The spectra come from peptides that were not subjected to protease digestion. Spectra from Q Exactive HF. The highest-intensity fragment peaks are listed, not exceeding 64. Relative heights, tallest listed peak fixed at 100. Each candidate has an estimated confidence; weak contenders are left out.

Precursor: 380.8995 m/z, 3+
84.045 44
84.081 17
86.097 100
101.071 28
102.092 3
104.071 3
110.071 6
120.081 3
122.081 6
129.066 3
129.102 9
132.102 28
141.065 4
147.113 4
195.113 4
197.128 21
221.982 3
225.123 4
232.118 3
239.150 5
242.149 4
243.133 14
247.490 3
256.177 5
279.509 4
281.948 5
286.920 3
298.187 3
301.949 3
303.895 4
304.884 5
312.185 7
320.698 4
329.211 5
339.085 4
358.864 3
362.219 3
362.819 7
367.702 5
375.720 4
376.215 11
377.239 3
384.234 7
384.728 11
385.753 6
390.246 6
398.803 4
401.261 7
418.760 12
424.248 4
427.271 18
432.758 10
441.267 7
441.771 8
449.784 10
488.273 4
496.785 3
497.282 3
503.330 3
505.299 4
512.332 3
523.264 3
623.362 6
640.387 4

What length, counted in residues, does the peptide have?
Peptide length = 9 residues.

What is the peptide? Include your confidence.
VRQKQQLQL [0.99]

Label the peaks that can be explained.
L/I immonium = 86.097, Q-NH3 immonium = 84.045, y(1) = 132.102, Q immonium = 101.071, K-NH3 immonium = 84.081, y(2)-NH3 = 243.133, b(6)-NH3++ = 376.215, b(6)++ = 384.728, b(7)-NH3++ = 432.758, b(7)++ isotope = 441.771, b(3) = 384.234, b(7)++ = 441.267, b(5)-NH3++ = 312.185, b(5)-NH3 = 623.362, b(2) = 256.177, b(2)-NH3 = 239.150, b(5)++ = 320.698, y(2)-H2O = 242.149, b(5) = 640.387, b(8)++ = 505.299, b(6)-H2O++ = 375.720, b(8)-NH3++ isotope = 497.282, b(2)-NH3++ = 120.081, b(4) = 512.332, b(8)-NH3++ = 496.785

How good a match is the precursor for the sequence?
We calculate m/z 380.8998, so the error is -0.7 ppm.

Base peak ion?
m/z 86.097 corresponds to L/I immonium, i.e. the immonium ion of leucine or isoleucine.

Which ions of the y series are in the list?
y1.